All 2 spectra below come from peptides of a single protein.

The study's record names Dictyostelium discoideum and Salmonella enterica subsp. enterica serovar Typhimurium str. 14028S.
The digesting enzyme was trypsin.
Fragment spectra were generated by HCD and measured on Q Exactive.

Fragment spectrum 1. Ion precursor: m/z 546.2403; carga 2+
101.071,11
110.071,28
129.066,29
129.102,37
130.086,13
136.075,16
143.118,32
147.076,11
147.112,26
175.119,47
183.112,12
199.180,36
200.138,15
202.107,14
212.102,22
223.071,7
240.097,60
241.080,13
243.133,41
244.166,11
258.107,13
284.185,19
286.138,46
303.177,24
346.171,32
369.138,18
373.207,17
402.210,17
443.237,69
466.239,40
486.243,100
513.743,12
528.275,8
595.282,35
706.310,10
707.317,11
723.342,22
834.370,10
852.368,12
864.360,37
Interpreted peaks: 175.119 -> y1 +R, 303.177 -> y2 +Q, 466.239 -> y3 +Y, 595.282 -> y4 +E, 723.342 -> y5 +Q, 240.097 -> b2 +(-17.03)-QQ, 369.138 -> b3 +E, 706.310 -> y5-NH3, 834.370 -> y6-H2O, 223.071 -> b2-NH3, 212.102 -> a2, 101.071 -> imm(Q), 136.075 -> imm(Y)
Best match: (-17.03)-QQEQEYQR [very strong]

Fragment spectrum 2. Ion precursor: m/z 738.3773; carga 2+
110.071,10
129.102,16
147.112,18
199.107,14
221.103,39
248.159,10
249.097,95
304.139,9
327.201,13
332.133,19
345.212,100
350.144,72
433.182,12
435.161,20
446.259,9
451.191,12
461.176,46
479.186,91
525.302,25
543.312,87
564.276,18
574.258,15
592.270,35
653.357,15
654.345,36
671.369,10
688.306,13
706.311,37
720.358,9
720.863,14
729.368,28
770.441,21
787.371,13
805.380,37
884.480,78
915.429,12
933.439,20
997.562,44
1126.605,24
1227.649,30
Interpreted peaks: 147.112 -> y1 +K, 248.159 -> y2 +T, 345.212 -> y3 +P, 446.259 -> y4 +T, 543.312 -> y5 +P, 671.369 -> y6 +Q, 770.441 -> y7 +V, 884.480 -> y8 +N, 997.562 -> y9 +I, 1126.605 -> y10 +E, 1227.649 -> y11 +T, 249.097 -> b2 +(-17.03)-QH, 350.144 -> b3 +T, 479.186 -> b4 +E, 592.270 -> b5 +I, 706.311 -> b6 +N, 805.380 -> b7 +V, 933.439 -> b8 +Q, 129.102 -> y1-H2O, 327.201 -> y3-H2O, 525.302 -> y5-H2O, 653.357 -> y6-H2O, 654.345 -> y6-NH3, 332.133 -> b3-H2O, 461.176 -> b4-H2O, 574.258 -> b5-H2O, 688.306 -> b6-H2O, 787.371 -> b7-H2O, 915.429 -> b8-H2O, 221.103 -> a2, 451.191 -> a4, 564.276 -> a5, 729.368 -> precursor-H2O^2+, 199.107 -> internal-PT, 110.071 -> imm(H)
Best match: (-17.03)-QHTEINVQPTPTK [very strong]

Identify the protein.
Probable serine/threonine-protein kinase kinX (kinX, Q23915, Dictyostelium discoideum).

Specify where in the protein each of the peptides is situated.
QQEQEYQR (542-549), QHTEINVQPTPTK (1051-1063).

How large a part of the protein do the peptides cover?
Coverage by residue: 21 of 1094 (2%).